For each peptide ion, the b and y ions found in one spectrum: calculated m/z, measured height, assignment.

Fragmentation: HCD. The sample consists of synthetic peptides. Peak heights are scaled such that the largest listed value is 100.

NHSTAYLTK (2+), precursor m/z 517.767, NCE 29
	[147.113,100] <y1+>
	[248.160,64] <y2+>
	[252.109,100] <b2+>
	[460.745,56] <y8++>
	[511.226,14] <b5+>
	[595.345,12] <y5+>
	[674.289,30] <b6+>
	[696.393,13] <y6+>
	[783.425,92] <y7+>
	[787.373,27] <b7+>

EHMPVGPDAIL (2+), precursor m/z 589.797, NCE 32
	[132.102,72] <y1+>
	[245.186,20] <y2+>
	[267.109,18] <b2+>
	[374.676,3] <b7++>
	[398.149,43] <b3+>
	[432.189,31] <b8++>
	[467.708,20] <b9++>
	[495.202,2] <b4+>
	[528.303,2] <y5+>
	[585.324,2] <y6+>
	[594.270,41] <b5+>
	[651.292,31] <b6+>
	[863.372,50] <b8+>
	[934.409,100] <b9+>

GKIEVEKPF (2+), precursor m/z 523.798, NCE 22
	[166.086,7] <y1+>
	[186.124,82] <b2+>
	[263.139,49] <y2+>
	[299.208,29] <b3+>
	[391.234,14] <y3+>
	[428.250,17] <b4+>
	[431.239,9] <y7++>
	[441.258,7] <b8++>
	[495.287,9] <y8++>
	[520.277,27] <y4+>
	[527.319,21] <b5+>
	[619.345,30] <y5+>
	[656.361,11] <b6+>
	[748.388,68] <y6+>
	[784.456,40] <b7+>
	[861.472,100] <y7+>

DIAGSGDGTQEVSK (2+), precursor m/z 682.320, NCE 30
	[147.113,9] <y1+>
	[229.118,98] <b2+>
	[234.145,29] <y2+>
	[300.155,26] <b3+>
	[333.213,12] <y3+>
	[357.177,15] <b4+>
	[432.209,3] <y8++>
	[460.720,5] <y9++>
	[462.256,18] <y4+>
	[504.236,5] <y10++>
	[532.746,3] <y11++>
	[568.265,16] <y12++>
	[590.314,4] <y5+>
	[691.362,10] <y6+>
	[748.384,37] <y7+>
	[863.411,47] <y8+>
	[920.432,74] <y9+>
	[1007.464,36] <y10+>
	[1064.485,100] <y11+>
	[1135.523,64] <y12+>

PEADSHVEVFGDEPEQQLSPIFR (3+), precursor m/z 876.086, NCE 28
	[175.119,12] <y1+>
	[227.103,27] <b2+>
	[266.666,4] <y4++>
	[322.187,9] <y2+>
	[413.167,7] <b4+>
	[433.188,21] <b8++>
	[482.722,21] <b9++>
	[494.782,6] <y8++>
	[532.324,51] <y4+>
	[556.256,7] <b10++>
	[607.830,100] <y10++>
	[637.258,9] <b6+>
	[642.281,30] <b12++>
	[706.802,25] <b13++>
	[732.440,52] <y6+>
	[736.326,16] <b7+>
	[831.910,11] <y14++>
	[860.499,38] <y7+>
	[865.369,28] <b8+>
	[883.879,21] <b16++>
	[947.908,22] <b17++>
	[964.437,38] <b9+>
	[988.557,26] <y8+>
	[1107.545,7] <y19++>
	[1111.505,19] <b10+>
	[1117.600,13] <y9+>
	[1168.527,9] <b11+>
	[1200.577,8] <y21++>
	[1214.653,42] <y10+>
	[1283.554,14] <b12+>
	[1412.596,59] <b13+>

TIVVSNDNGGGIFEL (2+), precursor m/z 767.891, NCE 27
	[132.102,42] <y1+>
	[215.139,100] <b2+>
	[261.145,30] <y2+>
	[314.207,87] <b3+>
	[408.213,56] <y3+>
	[413.276,27] <b4+>
	[1014.485,54] <b11+>
	[1127.569,57] <b12+>

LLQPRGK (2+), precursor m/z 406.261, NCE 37
	[147.113,29] <y1+>
	[227.175,5] <b2+>
	[360.235,9] <y3+>
	[457.288,100] <y4+>
	[585.347,87] <y5+>
	[698.431,41] <y6+>

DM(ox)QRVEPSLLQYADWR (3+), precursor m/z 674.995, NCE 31
	[175.119,18] <y1+>
	[263.070,3] <b2+>
	[361.198,100] <y2+>
	[388.174,10] <b6++>
	[419.696,2] <y6++>
	[436.700,11] <b7++>
	[476.225,23] <y3+>
	[480.216,14] <b8++>
	[536.758,23] <b9++>
	[547.262,35] <y4+>
	[593.300,12] <b10++>
	[657.330,10] <b11++>
	[710.326,90] <y5+>
	[738.861,3] <b12++>
	[738.878,3] <y12++>
	[775.340,44] <b6+>
	[838.384,84] <y6+>
	[951.468,37] <y7+>
	[959.425,32] <b8+>
	[1072.509,65] <b9+>
	[1151.584,3] <y9+>
	[1185.593,23] <b10+>
	[1248.637,4] <y10+>

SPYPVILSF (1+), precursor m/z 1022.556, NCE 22
	[185.092,1] <b2+>
	[253.118,1] <y2+>
	[348.155,7] <b3+>
	[445.208,5] <b4+>
	[479.286,3] <y4+>
	[544.277,36] <b5+>
	[657.361,91] <b6+>
	[675.408,86] <y6+>
	[770.445,100] <b7+>
	[838.471,25] <y7+>
	[857.477,43] <b8+>
	[935.524,3] <y8+>

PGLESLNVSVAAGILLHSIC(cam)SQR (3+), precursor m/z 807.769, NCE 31
	[155.081,64] <b2+>
	[175.119,44] <y1+>
	[268.166,53] <b3+>
	[397.208,94] <b4+>
	[444.211,54] <y7++>
	[550.240,20] <y4+>
	[557.295,22] <y9++>
	[663.324,23] <y5+>
	[713.385,48] <y13++>
	[750.356,85] <y6+>
	[762.919,32] <y14++>
	[806.435,98] <y15++>
	[810.436,31] <b8+>
	[855.970,61] <y16++>
	[887.415,100] <y7+>
	[912.991,94] <y17++>
	[1000.499,63] <y8+>
	[1013.049,89] <y19++>
	[1077.570,64] <y20++>
	[1113.583,37] <y9+>
	[1162.623,33] <y22++>
	[1195.632,28] <b13+>
	[1283.689,31] <y11+>

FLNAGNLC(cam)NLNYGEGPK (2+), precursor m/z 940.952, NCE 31
	[147.113,10] <y1+>
	[244.166,15] <y2+>
	[261.160,46] <b2+>
	[301.187,35] <y3+>
	[375.203,50] <b3+>
	[430.230,19] <y4+>
	[446.240,15] <b4+>
	[487.251,56] <y5+>
	[617.304,9] <b6+>
	[650.314,35] <y6+>
	[730.388,13] <b7+>
	[764.357,57] <y7+>
	[877.441,28] <y8+>
	[991.484,49] <y9+>
	[1151.515,100] <y10+>
	[1264.599,42] <y11+>
	[1378.642,27] <y12+>
	[1435.663,59] <y13+>
	[1506.701,22] <y14+>
	[1620.744,13] <y15+>

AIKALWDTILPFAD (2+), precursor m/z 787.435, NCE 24
	[134.045,1] <y1+>
	[185.128,1] <b2+>
	[205.082,6] <y2+>
	[313.223,2] <b3+>
	[352.150,4] <y3+>
	[384.261,3] <b4+>
	[449.203,100] <y4+>
	[497.345,7] <b5+>
	[506.795,2] <b9++>
	[562.287,17] <y5+>
	[563.337,2] <b10++>
	[611.863,5] <b11++>
	[675.371,1] <y6+>
	[683.424,6] <b6+>
	[685.398,2] <b12++>
	[720.916,3] <b13++>
	[776.419,1] <y7+>
	[798.451,4] <b7+>
	[891.446,1] <y8+>
	[899.499,4] <b8+>
	[1012.583,17] <b9+>
	[1077.525,2] <y9+>
	[1125.667,45] <b10+>
	[1222.719,1] <b11+>
	[1261.646,1] <y11+>
	[1369.788,2] <b12+>
	[1389.741,1] <y12+>

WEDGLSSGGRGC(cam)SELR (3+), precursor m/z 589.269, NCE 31
	[175.119,14] <y1+>
	[288.203,20] <y2+>
	[316.129,8] <b2+>
	[431.156,1] <b3+>
	[467.730,1] <y8++>
	[488.178,1] <b4+>
	[496.241,7] <y9++>
	[504.278,1] <y4+>
	[539.757,13] <y10++>
	[583.273,45] <y11++>
	[639.815,8] <y12++>
	[664.308,1] <y5+>
	[668.325,61] <y13++>
	[721.330,3] <y6+>
	[725.839,100] <y14++>
	[790.360,53] <y15++>

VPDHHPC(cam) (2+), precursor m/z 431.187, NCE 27
	[179.048,13] <y1+>
	[276.101,55] <y2+>
	[381.653,100] <y6++>
	[550.219,11] <y4+>
	[665.246,18] <y5+>
	[762.299,23] <y6+>